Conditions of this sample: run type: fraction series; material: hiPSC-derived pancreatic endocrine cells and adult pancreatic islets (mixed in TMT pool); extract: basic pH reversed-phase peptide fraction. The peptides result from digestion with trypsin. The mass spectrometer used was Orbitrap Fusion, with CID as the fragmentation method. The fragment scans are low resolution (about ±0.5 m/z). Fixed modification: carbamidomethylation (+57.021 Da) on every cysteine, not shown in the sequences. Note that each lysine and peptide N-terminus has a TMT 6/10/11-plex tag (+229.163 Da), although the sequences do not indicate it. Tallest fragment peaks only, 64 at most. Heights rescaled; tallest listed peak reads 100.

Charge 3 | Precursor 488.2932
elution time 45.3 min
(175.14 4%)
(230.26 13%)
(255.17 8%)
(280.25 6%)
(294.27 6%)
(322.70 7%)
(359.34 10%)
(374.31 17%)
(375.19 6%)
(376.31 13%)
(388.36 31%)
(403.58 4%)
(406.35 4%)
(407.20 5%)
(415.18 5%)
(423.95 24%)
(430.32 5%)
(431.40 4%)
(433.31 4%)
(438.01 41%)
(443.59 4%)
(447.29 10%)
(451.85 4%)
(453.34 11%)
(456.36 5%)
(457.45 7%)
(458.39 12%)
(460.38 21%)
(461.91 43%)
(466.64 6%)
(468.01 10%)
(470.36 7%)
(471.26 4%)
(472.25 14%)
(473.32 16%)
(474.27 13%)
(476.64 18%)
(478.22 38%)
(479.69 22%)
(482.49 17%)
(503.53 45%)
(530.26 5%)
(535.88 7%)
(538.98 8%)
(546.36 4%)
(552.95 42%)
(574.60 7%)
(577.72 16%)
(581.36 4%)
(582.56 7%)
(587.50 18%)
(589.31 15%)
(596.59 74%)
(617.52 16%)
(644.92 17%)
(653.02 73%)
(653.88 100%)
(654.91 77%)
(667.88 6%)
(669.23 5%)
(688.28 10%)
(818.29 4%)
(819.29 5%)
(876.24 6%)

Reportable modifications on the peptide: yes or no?
No.

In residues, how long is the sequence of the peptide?
9 residues long.

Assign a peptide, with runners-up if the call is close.
KGMVMVSPR
Assignment confidence: 0.99

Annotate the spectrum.
175.14 -> y(1), 255.17 -> y(2)-NH3, 294.27 -> b(1)^2+, 359.34 -> y(3), 388.36 -> b(3)^2+, 438.01 -> b(4)^2+, 458.39 -> y(4), 482.49 -> p-H2O^3+, 503.53 -> b(5)^2+, 552.95 -> b(6)^2+, 587.50 -> b(1), 589.31 -> y(5), 596.59 -> b(7)^2+, 644.92 -> b(8)^2+, 688.28 -> y(6)